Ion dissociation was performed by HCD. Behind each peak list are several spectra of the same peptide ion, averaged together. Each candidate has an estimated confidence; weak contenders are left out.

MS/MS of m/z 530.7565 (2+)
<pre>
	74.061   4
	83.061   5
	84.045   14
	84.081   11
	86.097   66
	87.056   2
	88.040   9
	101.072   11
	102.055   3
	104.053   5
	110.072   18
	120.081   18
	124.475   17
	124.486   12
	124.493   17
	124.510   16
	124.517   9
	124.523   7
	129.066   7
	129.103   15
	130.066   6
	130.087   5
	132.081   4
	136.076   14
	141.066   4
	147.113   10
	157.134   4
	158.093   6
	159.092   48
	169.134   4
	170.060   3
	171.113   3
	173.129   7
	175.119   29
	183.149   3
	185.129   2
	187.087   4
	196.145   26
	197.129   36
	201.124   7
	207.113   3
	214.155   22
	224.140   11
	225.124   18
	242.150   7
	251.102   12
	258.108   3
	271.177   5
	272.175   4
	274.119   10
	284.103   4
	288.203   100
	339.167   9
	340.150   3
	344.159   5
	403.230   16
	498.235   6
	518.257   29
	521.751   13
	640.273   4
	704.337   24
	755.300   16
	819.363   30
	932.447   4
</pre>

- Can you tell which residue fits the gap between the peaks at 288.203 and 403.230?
  The two peaks differ by 115.027; this matches aspartate (D), residue mass 115.027.

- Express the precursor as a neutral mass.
  1059.498 Da, obtained as 2 × (m/z − 1.00728).

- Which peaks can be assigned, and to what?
  175.119 y1+ +R, 288.203 y2+ +I, 403.230 y3+ +D, 518.257 y4+ +D, 704.337 y5+ +W, 819.363 y6+ +D, 932.447 y7+ +L, 242.150 b2+ +QL, 158.093 y1-NH3+, 271.177 y2-NH3+, 344.159 y5-NH3++, 224.140 b2-H2O+, 225.124 b2-NH3+, 339.167 b3-H2O+, 340.150 b3-NH3+, 640.273 b5-H2O+, 755.300 b6-H2O+, 101.072 a1+, 214.155 a2+, 521.751 parent-H2O++, 84.045 Q-NH3 immonium, 86.097 L/I immonium, 88.040 D immonium, 159.092 W immonium

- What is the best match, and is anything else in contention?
  1. QLDWDDIR - 0.99

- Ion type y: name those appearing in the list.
  y1, y2, y3, y4, y5, y6 and y7.

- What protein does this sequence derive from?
  2-iminoacetate synthase (thiH, P30140), residues 10 to 17.